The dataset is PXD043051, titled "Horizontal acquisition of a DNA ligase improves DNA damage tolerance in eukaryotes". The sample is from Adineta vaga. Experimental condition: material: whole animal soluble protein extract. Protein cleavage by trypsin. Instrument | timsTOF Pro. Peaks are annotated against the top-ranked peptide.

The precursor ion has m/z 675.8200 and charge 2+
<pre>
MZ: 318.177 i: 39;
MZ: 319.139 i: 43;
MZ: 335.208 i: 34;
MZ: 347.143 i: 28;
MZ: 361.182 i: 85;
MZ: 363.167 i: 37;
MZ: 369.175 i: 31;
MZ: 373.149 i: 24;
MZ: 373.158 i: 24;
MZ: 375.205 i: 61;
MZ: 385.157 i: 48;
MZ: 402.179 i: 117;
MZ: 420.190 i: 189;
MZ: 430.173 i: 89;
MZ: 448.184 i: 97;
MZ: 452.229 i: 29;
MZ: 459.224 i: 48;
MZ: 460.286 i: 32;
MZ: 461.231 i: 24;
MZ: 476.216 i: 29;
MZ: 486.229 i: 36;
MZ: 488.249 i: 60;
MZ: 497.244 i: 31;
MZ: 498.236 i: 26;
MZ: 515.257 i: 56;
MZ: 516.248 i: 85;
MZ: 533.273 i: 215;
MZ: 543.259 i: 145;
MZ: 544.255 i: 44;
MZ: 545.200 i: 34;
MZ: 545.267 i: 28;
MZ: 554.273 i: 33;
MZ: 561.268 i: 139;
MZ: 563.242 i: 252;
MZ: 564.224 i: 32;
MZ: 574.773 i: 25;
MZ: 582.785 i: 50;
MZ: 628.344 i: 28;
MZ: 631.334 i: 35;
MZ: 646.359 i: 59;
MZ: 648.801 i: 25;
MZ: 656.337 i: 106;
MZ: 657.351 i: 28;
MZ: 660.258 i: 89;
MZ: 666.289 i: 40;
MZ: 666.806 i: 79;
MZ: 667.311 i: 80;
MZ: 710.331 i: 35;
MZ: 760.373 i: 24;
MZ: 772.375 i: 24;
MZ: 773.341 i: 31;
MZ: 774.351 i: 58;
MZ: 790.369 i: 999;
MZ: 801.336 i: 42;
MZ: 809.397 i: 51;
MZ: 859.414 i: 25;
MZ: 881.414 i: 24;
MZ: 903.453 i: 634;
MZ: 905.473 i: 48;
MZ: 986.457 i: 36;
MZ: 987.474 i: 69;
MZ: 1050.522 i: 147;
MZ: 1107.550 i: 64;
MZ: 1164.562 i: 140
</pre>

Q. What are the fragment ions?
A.
  790.369 y7
  903.453 y8
  563.242 y5
  533.273 a6
  420.190 a5
  1050.522 y9
  543.259 b6-H2O
  1164.562 y11
  561.268 b6
  656.337 b7-H2O
  448.184 b5
  660.258 y6-NH3
  430.173 b5-H2O
  361.182 y3
  667.311 prec-NH3^2
  666.806 prec-H2O^2
  1107.550 y10
  375.205 internal GGFL
  582.785 y11^2
  554.273 y10^2
  773.341 y7-NH3
  452.229 y8^2
  476.216 y4
  545.267 y10-H2O^2

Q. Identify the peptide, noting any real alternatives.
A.
1. GEGGFLINSN[Deamidated]GER | 98%